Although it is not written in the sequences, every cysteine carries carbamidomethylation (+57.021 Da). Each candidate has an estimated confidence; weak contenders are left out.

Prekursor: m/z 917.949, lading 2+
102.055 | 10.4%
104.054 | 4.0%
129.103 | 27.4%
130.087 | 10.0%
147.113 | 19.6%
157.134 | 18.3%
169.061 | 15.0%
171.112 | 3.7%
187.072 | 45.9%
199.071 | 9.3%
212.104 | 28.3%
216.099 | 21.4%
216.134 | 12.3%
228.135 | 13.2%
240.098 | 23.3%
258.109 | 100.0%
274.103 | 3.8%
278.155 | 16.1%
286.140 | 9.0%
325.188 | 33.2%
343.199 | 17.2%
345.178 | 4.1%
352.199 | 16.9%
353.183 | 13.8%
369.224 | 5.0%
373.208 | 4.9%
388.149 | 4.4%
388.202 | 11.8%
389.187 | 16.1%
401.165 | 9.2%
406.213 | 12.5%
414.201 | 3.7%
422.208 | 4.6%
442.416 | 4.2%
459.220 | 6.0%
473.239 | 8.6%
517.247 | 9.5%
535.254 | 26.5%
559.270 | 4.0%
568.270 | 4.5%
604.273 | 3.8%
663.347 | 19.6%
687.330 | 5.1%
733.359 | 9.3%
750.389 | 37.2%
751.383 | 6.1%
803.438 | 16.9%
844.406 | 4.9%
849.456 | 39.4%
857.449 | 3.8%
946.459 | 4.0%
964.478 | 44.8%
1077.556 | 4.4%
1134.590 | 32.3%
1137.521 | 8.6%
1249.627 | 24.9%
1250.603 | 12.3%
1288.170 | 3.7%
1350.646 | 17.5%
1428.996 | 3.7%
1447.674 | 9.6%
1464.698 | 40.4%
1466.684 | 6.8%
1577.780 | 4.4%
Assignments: 147.113 y1 +K, 278.155 y2 +M, 406.213 y3 +Q, 535.254 y4 +E, 663.347 y5 +K, 750.389 y6 +S, 849.456 y7 +V, 964.478 y8 +D, 1077.556 y9 +L, 1134.590 y10 +G, 1249.627 y11 +D, 1350.646 y12 +T, 1464.698 y13 +N, 1577.780 y14 +I, 187.072 b2 +EG, 258.109 b3 +A, 129.103 y1-H2O, 130.087 y1-NH3, 388.202 y3-H2O, 389.187 y3-NH3, 517.247 y4-H2O, 733.359 y6-NH3, 946.459 y8-H2O, 1447.674 y13-NH3, 844.406 y16-H2O++, 169.061 b2-H2O, 240.098 b3-H2O, 353.183 b4-H2O, 568.270 b6-H2O, 102.055 a1, 171.112 internal GL, 216.099 internal NT, 216.134 internal SK, 228.135 internal IN, 274.103 internal TDG, 286.140 internal DGL, 345.178 internal SKE, 388.149 internal NTDG, 401.165 internal DGLD, 473.239 internal SKEQ, 104.054 immonium M
Matches:
- EGAINTDGLDVSKEQMK, confident, 99%
PTMs: none; Monoisotopic mass: 1833.8778 Da; Protein match: Phosphoenolpyruvate carboxykinase [GTP] (pckG, A0A0B7H049); Protein positions: 545-561; Stretches of unproven order: E1-G2

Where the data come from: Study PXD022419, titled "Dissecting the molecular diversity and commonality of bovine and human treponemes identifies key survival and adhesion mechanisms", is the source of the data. Experimental condition: material: cell pellet. Peptides were generated by digestion with trypsin. Acquisition instrument: Q Exactive.